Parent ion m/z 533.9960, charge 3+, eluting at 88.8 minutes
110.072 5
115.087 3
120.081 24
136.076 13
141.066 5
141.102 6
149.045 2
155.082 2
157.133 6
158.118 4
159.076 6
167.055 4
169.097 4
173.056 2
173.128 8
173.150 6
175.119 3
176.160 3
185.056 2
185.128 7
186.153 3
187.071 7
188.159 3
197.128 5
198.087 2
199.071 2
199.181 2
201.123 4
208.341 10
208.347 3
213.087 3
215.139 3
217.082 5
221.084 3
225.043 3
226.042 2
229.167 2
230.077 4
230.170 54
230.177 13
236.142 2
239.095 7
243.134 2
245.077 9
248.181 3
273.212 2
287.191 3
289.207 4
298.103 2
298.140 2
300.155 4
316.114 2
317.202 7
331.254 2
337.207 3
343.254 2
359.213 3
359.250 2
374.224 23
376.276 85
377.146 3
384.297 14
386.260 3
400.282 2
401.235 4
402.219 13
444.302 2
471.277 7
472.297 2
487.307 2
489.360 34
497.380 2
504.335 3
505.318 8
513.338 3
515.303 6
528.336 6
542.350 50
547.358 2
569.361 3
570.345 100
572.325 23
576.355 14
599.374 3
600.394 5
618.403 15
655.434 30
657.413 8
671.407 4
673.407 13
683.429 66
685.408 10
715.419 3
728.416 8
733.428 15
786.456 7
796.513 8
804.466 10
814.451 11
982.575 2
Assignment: [TMT6plex]-SGPVILADEIK[TMT6plex]
Estimated confidence: confident
Alternative assignments: none found
Chemical formula: C67[13C]8H128N14[15N]2O21; Mass error: +0.8 ppm; Explained intensity: 63%; Cleavages seen: 10 of 10; Protein match: Arfaptin-1 (ARFIP1, P53367); Position in protein: 108-118; Organism: Homo sapiens; Neutral mass: 1598.966 Da
Marked peaks:
int GP 155.082
int LA-CO 157.133
int AD-CO 159.076
int LA 185.128
int AD 187.071
int PV 197.128
int EI-CO 215.139
int DE-CO 217.082
cleaved tag 230.170
int EI 243.134
int DE 245.077
a1 289.207
int ADE-H2O 298.103
int LAD 300.155
int ADE 316.114
b1 317.202
y1-NH3 359.250
b2 374.224
y1 376.276
b3 471.277
y2 489.360
a4 542.350
b4 570.345
y3-H2O 600.394
y3 618.403
a5 655.434
b5 683.429
y4-H2O 715.419
y4 733.428
y5-H2O 786.456
b6 796.513
y5 804.466
b8 982.575

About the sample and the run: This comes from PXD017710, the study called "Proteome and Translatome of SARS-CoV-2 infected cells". The sample under study is from Homo sapiens. Recorded for this sample: run type: fraction series; material: cells; fraction: 3. The proteins had been digested by trypsin. Instrument: Q Exactive HF, HCD.